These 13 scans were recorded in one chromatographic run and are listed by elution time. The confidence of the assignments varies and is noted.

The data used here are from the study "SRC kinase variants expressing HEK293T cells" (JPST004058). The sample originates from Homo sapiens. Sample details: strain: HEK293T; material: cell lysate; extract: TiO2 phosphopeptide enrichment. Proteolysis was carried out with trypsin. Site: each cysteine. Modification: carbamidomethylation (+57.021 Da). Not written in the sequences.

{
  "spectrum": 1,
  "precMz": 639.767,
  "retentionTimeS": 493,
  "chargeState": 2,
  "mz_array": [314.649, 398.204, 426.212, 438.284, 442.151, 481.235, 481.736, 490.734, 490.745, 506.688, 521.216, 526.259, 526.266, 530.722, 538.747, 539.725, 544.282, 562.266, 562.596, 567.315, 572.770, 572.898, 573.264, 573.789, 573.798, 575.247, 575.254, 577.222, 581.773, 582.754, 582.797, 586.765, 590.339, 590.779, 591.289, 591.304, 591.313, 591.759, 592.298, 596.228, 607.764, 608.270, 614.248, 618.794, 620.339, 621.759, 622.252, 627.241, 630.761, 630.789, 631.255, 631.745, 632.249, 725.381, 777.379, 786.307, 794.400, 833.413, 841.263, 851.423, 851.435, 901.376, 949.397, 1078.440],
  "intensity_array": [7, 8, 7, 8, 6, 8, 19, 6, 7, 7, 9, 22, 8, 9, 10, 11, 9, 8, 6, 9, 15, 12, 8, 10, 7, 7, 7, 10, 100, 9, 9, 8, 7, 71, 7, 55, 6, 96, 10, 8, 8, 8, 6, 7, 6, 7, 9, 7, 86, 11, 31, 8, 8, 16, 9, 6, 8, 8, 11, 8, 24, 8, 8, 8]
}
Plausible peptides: {"EAEGS[Phospho]SAEYKK": "confident, 98%"}
PTMs: phosphorylation on S5; Calculated monoisotopic mass: 1277.5177 Da; Backbone bonds with an ion: 6 of 10; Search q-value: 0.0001; Source protein: Nuclear autoantigenic sperm protein (NASP, P49321); Stretches of unproven order: G4-S5, S6-A7, Y9-K11
Peak annotations: 426.212: y8-H3PO4^2+, 490.734: y9-H3PO4^2+, 526.259: y10-H3PO4^2+, 530.722: y9-H2O^2+, 539.725: y9^2+, 567.315: y4, 575.247: y10^2+, 590.779: precursor-H3PO4^2+, 614.248: b7-H3PO4, 620.339: y5-H2O, 630.761: precursor-H2O^2+, 631.255: precursor-NH3^2+, 725.381: y6, 794.400: y7-H3PO4, 841.263: b8, 851.423: y8-H3PO4, 949.397: y8, 1078.440: y9

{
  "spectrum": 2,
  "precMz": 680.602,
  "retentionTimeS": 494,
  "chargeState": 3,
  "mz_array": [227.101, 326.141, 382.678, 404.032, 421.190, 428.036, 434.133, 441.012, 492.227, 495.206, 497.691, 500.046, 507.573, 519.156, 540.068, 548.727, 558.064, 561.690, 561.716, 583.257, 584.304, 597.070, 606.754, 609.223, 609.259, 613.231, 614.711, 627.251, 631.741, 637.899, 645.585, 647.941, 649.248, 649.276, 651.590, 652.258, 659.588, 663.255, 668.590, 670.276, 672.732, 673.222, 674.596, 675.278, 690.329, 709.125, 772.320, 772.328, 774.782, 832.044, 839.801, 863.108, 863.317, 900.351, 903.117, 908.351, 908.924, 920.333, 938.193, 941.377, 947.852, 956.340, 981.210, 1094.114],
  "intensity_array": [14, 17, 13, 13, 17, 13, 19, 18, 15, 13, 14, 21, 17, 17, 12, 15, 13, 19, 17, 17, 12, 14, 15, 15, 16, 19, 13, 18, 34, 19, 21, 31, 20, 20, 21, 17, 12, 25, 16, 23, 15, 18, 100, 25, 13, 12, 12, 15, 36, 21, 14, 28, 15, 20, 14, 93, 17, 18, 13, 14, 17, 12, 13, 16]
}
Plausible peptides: {"SHTGDRPY[Phospho]QCEHAGCGK": "fairly confident, 90%"}
PTMs: phosphorylation on Y8; Calculated monoisotopic mass: 2038.7775 Da; Backbone bonds with an ion: 7 of 16; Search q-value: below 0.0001; Source protein: Zinc finger protein 143 (ZNF143, P52747); Stretches of unproven order: G4-Y8, C10-H12, G14-K17
Peak annotations: 326.141: b3, 421.190: y4, 492.227: y5, 497.691: b8^2+, 561.716: b9^2+, 647.941: precursor-H3PO4^3+, 651.590: y16^3+, 674.596: precursor-H2O^3+, 774.782: b12^2+, 900.351: y8-H2O, 908.351: y15^2+

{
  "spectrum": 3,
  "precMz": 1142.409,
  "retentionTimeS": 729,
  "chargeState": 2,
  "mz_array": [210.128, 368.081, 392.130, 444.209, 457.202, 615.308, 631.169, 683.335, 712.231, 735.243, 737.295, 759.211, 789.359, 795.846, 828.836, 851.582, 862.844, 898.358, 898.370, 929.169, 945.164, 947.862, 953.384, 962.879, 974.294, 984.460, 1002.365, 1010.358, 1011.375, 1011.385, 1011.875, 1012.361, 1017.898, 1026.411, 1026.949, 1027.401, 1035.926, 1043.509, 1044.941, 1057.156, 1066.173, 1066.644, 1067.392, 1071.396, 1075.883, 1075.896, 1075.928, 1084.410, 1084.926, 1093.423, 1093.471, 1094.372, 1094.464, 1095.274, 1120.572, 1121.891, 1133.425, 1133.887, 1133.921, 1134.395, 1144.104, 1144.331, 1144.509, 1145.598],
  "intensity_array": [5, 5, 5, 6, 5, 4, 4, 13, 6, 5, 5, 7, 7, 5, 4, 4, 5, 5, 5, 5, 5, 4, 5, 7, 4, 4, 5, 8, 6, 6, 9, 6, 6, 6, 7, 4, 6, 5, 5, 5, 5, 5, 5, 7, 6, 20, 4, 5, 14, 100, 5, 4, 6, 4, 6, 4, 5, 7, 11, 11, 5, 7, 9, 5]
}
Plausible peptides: {"KPAQEETEETS[Phospho]SQES[Phospho]AEED": "doubtful, 25%", "KPAQEETEETSS[Phospho]QES[Phospho]AEED": "doubtful, 15%", "KPAQEETEET[Phospho]SSQES[Phospho]AEED": "doubtful, 15%", "KPAQEET[Phospho]EETSSQES[Phospho]AEED": "doubtful, 10%"}
The doubt is over which residue is modified.
Peak annotations (top candidate): 392.130: y3, 683.335: b6, 759.211: y6, 974.294: y8, 1002.365: b17-H2O^2+, 1011.375: b17^2+, 1011.875: b17^2+ M+1, 1067.392: b18-NH3^2+, 1075.883: b18^2+, 1093.423: precursor-H3PO4^2+, 1133.887: precursor-NH3^2+, 1134.395: precursor-NH3^2+ M+1

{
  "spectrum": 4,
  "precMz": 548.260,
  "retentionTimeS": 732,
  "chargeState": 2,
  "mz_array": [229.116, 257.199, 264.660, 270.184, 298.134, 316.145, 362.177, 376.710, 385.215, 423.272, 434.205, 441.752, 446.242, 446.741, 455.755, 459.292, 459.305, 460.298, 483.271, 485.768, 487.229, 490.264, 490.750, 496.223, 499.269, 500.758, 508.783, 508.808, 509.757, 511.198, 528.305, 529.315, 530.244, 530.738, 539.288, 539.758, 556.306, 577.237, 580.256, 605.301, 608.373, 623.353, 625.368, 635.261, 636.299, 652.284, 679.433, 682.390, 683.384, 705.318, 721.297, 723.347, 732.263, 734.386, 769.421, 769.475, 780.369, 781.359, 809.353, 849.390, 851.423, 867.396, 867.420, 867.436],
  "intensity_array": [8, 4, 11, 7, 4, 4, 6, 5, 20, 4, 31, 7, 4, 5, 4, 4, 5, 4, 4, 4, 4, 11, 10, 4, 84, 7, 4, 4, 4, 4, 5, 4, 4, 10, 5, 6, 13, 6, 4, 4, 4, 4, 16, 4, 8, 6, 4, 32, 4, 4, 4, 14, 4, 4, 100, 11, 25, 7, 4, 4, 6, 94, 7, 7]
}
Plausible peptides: {"DISGPS[Phospho]PSKK": "fairly confident, 90%", "DISGPSPS[Phospho]KK": "doubtful, 5%"}
The doubt is over which residue is modified.
PTMs: phosphorylation on S6; Calculated monoisotopic mass: 1094.5009 Da; Backbone bonds with an ion: 5 of 9; Source protein: Methylthioribulose-1-phosphate dehydratase (APIP, Q96GX9); Stretches of unproven order: P5-S6, P7-K10
Peak annotations (top candidate): 229.116: b2, 257.199: y2-H2O, 264.660: y5-H3PO4^2+, 316.145: b3, 362.177: y6^2+, 385.215: y8-H3PO4^2+, 434.205: y8^2+, 441.752: y9-H3PO4^2+, 459.292: y4, 490.750: y9^2+, 499.269: precursor-H3PO4^2+, 528.305: y5-H3PO4, 577.237: PS[Phospho]PSK internal, 625.368: y6-H3PO4, 636.299: b7-H3PO4, 682.390: y7-H3PO4, 723.347: y6, 769.421: y8-H3PO4, 780.369: y7, 849.390: y8-H2O, 851.423: b9-H3PO4, 867.396: y8

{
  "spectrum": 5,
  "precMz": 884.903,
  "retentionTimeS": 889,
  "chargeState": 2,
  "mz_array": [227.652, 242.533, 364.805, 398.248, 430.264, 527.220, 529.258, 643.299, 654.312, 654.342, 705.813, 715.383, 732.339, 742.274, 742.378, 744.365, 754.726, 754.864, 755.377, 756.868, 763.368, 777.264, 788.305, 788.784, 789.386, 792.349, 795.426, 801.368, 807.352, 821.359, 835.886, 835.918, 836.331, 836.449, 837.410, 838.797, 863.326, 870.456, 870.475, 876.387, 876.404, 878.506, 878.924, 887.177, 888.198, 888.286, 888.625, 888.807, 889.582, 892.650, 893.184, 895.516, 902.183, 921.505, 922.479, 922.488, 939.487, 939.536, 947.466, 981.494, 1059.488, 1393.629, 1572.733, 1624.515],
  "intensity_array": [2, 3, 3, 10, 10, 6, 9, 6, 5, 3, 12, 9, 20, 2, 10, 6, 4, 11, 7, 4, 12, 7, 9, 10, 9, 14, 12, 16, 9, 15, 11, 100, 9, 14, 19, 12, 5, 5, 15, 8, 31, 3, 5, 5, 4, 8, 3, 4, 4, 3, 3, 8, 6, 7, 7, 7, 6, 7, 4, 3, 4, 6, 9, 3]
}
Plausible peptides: {"KGDIDNVKS[Phospho]PEETEK": "fairly confident, 90%"}
PTMs: phosphorylation on S9; Calculated monoisotopic mass: 1767.7928 Da; Backbone bonds with an ion: 6 of 14; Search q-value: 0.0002; Source protein: Nucleosome-remodeling factor subunit BPTF (BPTF, Q12830); Stretches of unproven order: K1-G2, D3-D5, P10-K15
Peak annotations: 529.258: b5, 643.299: b6, 732.339: y6, 742.378: b7, 792.349: y13^2+, 801.368: y7-H3PO4, 835.918: precursor-H3PO4^2+, 870.475: b8, 876.387: precursor-NH3^2+, 939.487: b9-H3PO4

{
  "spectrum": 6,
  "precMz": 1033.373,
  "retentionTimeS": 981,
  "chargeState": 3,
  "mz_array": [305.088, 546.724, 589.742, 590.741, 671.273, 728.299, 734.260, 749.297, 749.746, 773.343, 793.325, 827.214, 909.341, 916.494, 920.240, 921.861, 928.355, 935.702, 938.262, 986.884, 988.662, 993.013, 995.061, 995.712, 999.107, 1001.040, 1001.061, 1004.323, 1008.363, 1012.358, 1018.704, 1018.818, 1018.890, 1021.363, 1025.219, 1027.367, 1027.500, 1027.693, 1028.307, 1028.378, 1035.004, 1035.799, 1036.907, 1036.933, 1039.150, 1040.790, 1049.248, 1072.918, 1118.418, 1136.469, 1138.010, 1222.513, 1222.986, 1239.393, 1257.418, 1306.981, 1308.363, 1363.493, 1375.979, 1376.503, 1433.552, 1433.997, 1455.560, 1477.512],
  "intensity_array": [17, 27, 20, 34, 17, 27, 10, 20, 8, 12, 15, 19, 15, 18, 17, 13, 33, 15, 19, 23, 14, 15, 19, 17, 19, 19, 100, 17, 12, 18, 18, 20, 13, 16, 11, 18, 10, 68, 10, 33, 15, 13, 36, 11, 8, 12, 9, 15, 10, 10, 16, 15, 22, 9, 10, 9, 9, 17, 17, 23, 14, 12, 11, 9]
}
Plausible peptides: {"DSGNNS[Phospho]GDQATEEEEGGYSCGTAESHDSK": "tentative, 60%", "DS[Phospho]GNNSGDQATEEEEGGYSCGTAESHDSK": "doubtful, 30%"}
The doubt is over which residue is modified.
Source protein: Trimethylguanosine synthase (TGS1, Q96RS0)
Peak annotations (top candidate): 589.742: y11^2+, 671.273: y12^2+, 728.299: y14^2+, 773.343: y7, 827.214: b8, 921.861: y17^2+, 938.262: b9-NH3, 1027.367: precursor-H2O^3+, 1027.693: precursor-NH3^3+, 1028.378: y19-NH3^2+, 1036.907: y19^2+, 1136.469: y21^2+, 1239.393: b12-NH3

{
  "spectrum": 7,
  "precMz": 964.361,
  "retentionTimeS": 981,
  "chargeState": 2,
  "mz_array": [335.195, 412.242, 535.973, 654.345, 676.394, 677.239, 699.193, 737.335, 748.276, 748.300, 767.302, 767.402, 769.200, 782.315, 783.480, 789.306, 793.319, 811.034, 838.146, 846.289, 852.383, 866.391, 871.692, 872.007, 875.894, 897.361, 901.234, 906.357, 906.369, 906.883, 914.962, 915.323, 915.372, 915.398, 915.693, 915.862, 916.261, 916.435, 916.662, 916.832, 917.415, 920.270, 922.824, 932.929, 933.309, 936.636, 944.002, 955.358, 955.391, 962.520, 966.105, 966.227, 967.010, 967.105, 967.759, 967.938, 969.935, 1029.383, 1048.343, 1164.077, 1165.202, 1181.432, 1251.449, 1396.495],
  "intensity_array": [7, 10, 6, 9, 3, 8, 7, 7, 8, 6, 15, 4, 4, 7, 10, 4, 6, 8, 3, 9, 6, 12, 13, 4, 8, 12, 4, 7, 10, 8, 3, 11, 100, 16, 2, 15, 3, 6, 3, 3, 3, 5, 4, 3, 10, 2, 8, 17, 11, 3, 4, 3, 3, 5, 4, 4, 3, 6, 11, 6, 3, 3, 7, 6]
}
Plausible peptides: {"RTHS[Phospho]DAS[Phospho]DDEAFTTSK": "doubtful, 35%", "RT[Phospho]HSDAS[Phospho]DDEAFTTSK": "doubtful, 15%", "RTHS[Phospho]DASDDEAFT[Phospho]TSK": "doubtful, 10%", "RTHS[Phospho]DASDDEAFTTS[Phospho]K": "doubtful, 10%"}
The doubt is over which residue is modified.
Peak annotations (top candidate): 335.195: y3, 654.345: y6, 677.239: b5, 748.276: b6, 915.372: precursor-H3PO4^2+, 955.358: precursor-H2O^2+

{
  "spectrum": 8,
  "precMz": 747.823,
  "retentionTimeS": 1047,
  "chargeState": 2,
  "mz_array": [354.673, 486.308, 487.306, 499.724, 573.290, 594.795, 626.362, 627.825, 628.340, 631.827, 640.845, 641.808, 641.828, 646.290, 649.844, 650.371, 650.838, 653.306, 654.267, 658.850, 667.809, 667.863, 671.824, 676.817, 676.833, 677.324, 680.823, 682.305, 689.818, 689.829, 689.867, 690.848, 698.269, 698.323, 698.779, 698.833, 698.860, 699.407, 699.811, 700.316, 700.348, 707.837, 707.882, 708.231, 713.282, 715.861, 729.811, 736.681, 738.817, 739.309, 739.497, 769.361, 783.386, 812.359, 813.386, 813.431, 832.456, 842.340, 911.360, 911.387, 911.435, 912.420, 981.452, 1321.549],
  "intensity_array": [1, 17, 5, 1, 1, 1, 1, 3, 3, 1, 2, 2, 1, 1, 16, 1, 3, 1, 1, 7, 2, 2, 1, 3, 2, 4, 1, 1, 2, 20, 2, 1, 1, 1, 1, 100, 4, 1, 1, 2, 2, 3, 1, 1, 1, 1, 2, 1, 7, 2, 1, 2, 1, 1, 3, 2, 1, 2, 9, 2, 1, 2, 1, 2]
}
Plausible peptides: {"RSATS[Phospho]TSAS[Phospho]PTLR": "tentative, 40%", "RS[Phospho]ATSTSAS[Phospho]PTLR": "doubtful, 30%", "RSAT[Phospho]STSAS[Phospho]PTLR": "doubtful, 10%"}
The doubt is over which residue is modified.
Source protein: Auxilin (DNAJC6, O75061)
Peak annotations (top candidate): 486.308: y4, 626.362: y6-H3PO4, 653.306: y5, 698.833: precursor-H3PO4^2+, 738.817: precursor-H2O^2+, 739.309: precursor-NH3^2+, 842.340: b8, 911.360: b9-H3PO4, 912.420: y8, 981.452: y9-H3PO4

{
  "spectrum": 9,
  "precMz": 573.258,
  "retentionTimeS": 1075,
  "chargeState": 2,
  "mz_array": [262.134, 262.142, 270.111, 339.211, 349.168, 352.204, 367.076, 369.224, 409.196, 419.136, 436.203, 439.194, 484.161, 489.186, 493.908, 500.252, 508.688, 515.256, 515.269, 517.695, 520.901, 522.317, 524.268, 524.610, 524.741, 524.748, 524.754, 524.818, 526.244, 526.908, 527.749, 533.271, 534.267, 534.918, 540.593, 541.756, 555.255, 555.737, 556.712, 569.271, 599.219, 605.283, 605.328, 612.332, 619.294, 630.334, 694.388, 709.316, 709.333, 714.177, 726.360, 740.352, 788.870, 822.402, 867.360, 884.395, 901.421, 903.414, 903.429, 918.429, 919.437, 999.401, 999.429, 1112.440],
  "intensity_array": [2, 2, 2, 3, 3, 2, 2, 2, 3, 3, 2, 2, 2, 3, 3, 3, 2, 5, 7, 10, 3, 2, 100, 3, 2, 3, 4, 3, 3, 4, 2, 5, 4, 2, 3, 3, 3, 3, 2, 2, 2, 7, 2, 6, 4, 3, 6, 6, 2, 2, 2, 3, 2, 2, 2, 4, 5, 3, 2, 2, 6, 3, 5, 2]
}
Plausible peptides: {"RIS[Phospho]ICSSDK": "confident, 98%"}
PTMs: phosphorylation on S3; Calculated monoisotopic mass: 1144.4948 Da; Backbone bonds with an ion: 5 of 8; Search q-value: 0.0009; Source protein: Histone deacetylase 1 (HDAC1, Q13547); Stretches of unproven order: R1-S3, I4-C5
Peak annotations: 262.142: y2, 339.211: b3-H3PO4, 349.168: y3, 409.196: a3, 436.203: y4, 524.268: precursor-H3PO4^2+, 612.332: b5-H3PO4, 709.316: y6, 867.360: b7-NH3, 901.421: b8-H3PO4, 999.401: b8

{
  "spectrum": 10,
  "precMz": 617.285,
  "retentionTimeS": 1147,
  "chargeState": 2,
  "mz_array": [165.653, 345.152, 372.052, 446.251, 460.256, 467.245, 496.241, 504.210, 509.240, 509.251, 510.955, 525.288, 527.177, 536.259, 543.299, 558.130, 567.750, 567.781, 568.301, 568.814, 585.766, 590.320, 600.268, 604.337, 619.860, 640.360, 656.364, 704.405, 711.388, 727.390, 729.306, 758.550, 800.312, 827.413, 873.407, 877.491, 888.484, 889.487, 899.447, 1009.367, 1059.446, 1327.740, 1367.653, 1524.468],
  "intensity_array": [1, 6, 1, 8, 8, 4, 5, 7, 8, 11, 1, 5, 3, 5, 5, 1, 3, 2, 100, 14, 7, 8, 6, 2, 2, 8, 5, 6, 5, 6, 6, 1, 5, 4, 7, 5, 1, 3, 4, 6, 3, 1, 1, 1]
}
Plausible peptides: {"SEPIS[Phospho]PPRDR": "fairly confident, 90%"}
PTMs: phosphorylation on S5; Calculated monoisotopic mass: 1232.5551 Da; Backbone bonds with an ion: 5 of 9; Source protein: Myocyte-specific enhancer factor 2A (MEF2A, Q02078); Stretches of unproven order: S1-E2, P3-S5, R8-D9
Peak annotations: 446.251: y3, 460.256: y8-H3PO4^2+, 496.241: b5-H3PO4, 509.251: y8^2+, 525.288: y4-H2O, 543.299: y4, 568.301: precursor-H3PO4^2+, 640.360: y5, 1059.446: b9

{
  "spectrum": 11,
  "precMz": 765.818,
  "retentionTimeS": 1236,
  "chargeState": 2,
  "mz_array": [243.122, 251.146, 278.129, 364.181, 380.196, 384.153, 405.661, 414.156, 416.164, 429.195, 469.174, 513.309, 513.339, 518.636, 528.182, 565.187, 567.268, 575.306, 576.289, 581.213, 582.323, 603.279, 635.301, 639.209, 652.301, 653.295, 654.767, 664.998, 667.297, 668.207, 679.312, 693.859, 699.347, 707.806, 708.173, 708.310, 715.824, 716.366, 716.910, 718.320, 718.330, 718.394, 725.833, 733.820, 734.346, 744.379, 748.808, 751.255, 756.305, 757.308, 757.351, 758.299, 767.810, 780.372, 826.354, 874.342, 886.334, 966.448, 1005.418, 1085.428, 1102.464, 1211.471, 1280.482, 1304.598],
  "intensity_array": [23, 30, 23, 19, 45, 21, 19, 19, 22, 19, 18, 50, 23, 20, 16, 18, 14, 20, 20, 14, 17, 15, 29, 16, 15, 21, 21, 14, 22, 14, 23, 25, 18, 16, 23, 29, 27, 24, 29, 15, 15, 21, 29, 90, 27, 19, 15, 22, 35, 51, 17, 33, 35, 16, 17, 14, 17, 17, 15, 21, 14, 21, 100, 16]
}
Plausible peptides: {"HIMGQNVADY[Phospho]M[Oxidation]R": "fairly confident, 90%"}
PTMs: phosphorylation on Y10 and oxidation on M11; Calculated monoisotopic mass: 1529.6156 Da; Backbone bonds with an ion: 4 of 11; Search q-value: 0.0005; Source protein: Large ribosomal subunit protein uL18 (RPL5, P46777); Stretches of unproven order: H1-I2, M3-Q5, N6-V7, A8-D9, Y10-R12
Peak annotations: 251.146: b2, 364.181: b3-H2O, 565.187: y3, 567.268: b5, 733.820: precursor-CH4SO^2+, 751.255: y5, 757.308: precursor-NH3^2+, 780.372: b7, 966.448: b9, 1280.482: y10

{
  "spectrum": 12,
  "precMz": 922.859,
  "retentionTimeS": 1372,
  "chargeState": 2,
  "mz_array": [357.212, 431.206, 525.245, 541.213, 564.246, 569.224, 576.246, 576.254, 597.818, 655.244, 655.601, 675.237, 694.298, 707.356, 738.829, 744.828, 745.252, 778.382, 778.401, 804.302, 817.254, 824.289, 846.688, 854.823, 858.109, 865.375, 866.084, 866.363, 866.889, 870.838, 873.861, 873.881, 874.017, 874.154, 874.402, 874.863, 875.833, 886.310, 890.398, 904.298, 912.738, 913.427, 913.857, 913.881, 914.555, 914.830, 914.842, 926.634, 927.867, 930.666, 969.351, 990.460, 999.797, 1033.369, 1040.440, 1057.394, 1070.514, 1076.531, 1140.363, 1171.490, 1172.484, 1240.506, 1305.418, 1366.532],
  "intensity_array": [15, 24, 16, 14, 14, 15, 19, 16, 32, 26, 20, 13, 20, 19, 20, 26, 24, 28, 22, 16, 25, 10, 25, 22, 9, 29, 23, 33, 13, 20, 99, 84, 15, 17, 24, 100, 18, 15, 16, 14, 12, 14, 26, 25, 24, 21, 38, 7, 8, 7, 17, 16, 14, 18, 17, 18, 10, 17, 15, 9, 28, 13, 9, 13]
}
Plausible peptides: {"HTGPNS[Phospho]PDT[Phospho]ANDGFVR": "leaning, 80%", "HT[Phospho]GPNSPDT[Phospho]ANDGFVR": "doubtful, 5%"}
The doubt is over which residue is modified.
Peak annotations (top candidate): 431.206: y8-H3PO4^2+, 576.254: b6-H3PO4, 707.356: y6, 778.382: y7, 873.861: precursor-H3PO4^2+, 886.310: b8, 913.857: precursor-H2O^2+, 969.351: b9-H3PO4, 1057.394: y9-NH3, 1171.490: y10, 1240.506: y11-H3PO4

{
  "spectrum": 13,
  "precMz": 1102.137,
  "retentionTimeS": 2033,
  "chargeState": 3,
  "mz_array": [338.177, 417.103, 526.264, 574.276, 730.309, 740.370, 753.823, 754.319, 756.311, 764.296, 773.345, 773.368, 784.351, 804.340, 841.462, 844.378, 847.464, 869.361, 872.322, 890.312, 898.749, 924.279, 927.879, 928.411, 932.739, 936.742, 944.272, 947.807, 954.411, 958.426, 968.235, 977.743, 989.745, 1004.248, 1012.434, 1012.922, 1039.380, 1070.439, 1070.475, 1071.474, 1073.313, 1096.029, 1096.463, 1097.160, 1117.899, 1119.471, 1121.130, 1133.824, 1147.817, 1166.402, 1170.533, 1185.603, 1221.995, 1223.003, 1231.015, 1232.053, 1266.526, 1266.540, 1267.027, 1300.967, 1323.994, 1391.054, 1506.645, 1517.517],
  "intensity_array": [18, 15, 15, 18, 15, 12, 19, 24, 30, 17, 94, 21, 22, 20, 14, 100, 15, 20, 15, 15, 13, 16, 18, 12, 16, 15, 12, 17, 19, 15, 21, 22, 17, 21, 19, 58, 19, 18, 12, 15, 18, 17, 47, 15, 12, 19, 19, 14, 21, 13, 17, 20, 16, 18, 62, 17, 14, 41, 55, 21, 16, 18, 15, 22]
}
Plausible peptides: {"STEQQQAAPEPDPSTMTPQEQQQY[Phospho]WYR": "doubtful, 30%", "STEQQQAAPEPDPSTMT[Phospho]PQEQQQYWYR": "doubtful, 15%", "STEQQQAAPEPDPSTMTPQEQQQYWY[Phospho]R": "doubtful, 10%"}
The doubt is over which residue is modified.
Peak annotations (top candidate): 338.177: y2, 756.311: b7-NH3, 773.345: b7, 844.378: b8, 869.361: y12^2+, 1070.475: b10, 1071.474: b10 M+1, 1096.463: precursor-NH3^3+, 1221.995: y19-H2O^2+, 1231.015: y19^2+, 1266.526: y20^2+